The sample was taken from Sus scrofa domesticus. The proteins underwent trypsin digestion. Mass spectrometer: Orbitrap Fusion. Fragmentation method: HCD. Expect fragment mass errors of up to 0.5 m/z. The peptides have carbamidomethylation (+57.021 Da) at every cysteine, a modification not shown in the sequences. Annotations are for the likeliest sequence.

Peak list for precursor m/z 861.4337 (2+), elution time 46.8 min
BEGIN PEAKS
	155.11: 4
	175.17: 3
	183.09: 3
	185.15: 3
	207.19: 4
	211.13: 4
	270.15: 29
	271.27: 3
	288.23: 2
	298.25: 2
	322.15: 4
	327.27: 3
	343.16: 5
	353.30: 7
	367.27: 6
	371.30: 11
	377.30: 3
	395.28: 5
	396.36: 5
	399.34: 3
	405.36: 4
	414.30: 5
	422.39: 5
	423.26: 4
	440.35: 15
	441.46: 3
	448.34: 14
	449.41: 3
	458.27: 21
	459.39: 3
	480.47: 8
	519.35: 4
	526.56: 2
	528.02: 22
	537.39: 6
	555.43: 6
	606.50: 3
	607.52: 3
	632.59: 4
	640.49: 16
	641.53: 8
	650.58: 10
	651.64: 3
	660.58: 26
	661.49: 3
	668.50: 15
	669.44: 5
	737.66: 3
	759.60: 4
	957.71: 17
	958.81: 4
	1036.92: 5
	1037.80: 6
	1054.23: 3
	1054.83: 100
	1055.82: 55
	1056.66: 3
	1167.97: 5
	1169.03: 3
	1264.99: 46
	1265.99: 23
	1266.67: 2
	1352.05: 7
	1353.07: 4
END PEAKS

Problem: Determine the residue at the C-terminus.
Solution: Arginine, written R.

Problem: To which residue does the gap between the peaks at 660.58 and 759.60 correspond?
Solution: They sit 99.02 apart, and that matches valine (V) (residue mass 99.07).

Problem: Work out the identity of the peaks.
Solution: y1 175.17, y2 288.23, y3 448.34, y5 660.58, y6 759.60, y8 957.71, y9 1054.83, y9^2 528.02, y10 1167.97, y11 1264.99, y12 1352.05, b2 155.11, b3 270.15, b4 371.30, b5 458.27, b6 555.43, b7 668.50, y9-NH3 1037.80, b4-H2O 353.30, b5-H2O 440.35, b6-H2O 537.39, b7-H2O 650.58, a7 640.49, a8 737.66, b5-H2O 13C 441.46, y3 13C 449.41, b5 13C 459.39, b7-H2O 13C 651.64, y5 13C 661.49, b7 13C 669.44, y8 13C 958.81, y9 13C 1055.82, y10 13C 1169.03, y11 13C 1265.99, y12 13C 1353.07

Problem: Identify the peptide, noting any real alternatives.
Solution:
- PGDTSPLPPTVPDCLR | very strong, 99%

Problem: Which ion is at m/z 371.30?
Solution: At m/z 371.30: b4, corresponding to the first 4 residues (PGDT), charge 1+.

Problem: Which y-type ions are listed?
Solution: y1, y2, y3, y5, y6, y8, y9, y10, y11 and y12.

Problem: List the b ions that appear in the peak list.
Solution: b2, b3, b4, b5, b6 and b7.